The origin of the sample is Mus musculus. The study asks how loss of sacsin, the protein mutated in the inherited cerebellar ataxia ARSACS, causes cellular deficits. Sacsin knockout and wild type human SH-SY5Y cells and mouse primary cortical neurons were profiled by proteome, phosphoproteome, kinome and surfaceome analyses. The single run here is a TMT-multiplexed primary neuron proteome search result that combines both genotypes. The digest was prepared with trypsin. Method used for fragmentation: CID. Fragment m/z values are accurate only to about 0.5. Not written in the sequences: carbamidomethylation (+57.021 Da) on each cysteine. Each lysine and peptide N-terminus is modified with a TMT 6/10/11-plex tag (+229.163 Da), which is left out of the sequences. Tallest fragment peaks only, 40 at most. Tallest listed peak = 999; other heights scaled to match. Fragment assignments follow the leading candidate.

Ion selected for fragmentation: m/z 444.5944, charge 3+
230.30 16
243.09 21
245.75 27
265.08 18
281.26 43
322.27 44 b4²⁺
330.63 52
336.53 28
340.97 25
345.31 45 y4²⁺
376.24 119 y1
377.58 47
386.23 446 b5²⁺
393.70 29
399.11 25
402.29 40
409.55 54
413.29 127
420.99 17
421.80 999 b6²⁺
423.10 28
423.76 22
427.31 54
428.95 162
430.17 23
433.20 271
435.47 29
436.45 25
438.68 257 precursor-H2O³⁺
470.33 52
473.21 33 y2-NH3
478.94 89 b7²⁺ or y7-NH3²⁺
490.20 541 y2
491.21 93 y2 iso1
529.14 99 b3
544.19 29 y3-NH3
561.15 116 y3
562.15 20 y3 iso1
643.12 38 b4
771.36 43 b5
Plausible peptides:
1. EAVNQANK - secure, 99%
Monoisotopic mass: 1330.7611 Da | Intensity explained: 71% | Organism: Mus musculus